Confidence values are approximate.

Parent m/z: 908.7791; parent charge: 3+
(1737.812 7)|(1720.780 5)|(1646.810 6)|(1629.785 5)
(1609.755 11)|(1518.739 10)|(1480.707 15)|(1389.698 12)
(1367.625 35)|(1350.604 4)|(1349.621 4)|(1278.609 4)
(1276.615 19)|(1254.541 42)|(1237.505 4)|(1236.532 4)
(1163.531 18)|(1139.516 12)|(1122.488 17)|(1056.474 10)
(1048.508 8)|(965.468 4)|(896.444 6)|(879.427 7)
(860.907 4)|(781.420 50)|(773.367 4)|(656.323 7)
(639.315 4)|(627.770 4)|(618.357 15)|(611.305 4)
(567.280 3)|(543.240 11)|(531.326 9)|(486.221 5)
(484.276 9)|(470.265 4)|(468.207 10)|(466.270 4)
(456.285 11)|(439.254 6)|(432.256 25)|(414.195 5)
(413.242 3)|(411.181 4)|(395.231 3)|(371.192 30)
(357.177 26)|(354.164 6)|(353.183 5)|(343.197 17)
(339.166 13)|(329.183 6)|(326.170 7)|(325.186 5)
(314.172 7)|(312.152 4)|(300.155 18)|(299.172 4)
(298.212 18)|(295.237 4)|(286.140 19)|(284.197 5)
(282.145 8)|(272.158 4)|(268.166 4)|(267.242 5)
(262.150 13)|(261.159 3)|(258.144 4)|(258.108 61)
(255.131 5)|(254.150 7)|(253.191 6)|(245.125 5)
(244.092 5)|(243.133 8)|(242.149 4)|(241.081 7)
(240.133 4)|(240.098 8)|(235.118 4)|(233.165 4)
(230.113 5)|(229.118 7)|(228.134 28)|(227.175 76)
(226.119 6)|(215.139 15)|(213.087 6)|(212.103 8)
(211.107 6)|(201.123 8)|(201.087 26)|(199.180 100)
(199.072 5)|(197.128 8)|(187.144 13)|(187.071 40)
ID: ILAEGIGEVQEIIDM[+57.0215]C[+57.0215]DYSVGLSR (very weak, 15%); alternatively ILAEGIGE[+57.0215]VQEIIDMC[+57.0215]DYSVGLSR (very weak, 10%); alternatively ILAEGIGEVQEIID[+57.0215]MC[+57.0215]DYSVGLSR (very weak, 5%); alternatively anything else (moderate, 70%)
Observed mass: 2723.315 Da
Annotated peaks (best match): 199.180 a(2); 227.175 b(2); 258.108 AEG internal; 781.420 y(7); 371.192 QEI internal; 228.134 GIG internal; 357.177 EVQ internal; 432.256 y(4); 286.140 GEV internal; 298.212 b(3); 300.155 EGI internal; 618.357 y(6); 262.150 y(2); 339.166 EVQ-18 internal; 1056.474 y(9); 484.276 b(5); 531.326 y(5); 240.098 AEG-18 internal; 282.145 EGI-18 internal; 314.172 LAE internal; 879.427 y(8)-17; 896.444 y(8); 414.195 GEVQ internal; 245.125 y(2)-17; 486.221 EVQE internal; 353.183 QEI-18 internal; 240.133 GLS-18 internal; 466.270 b(5)-18; 258.144 GLS internal

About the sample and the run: The enzyme used for digestion was trypsin. Fragmentation type: HCD.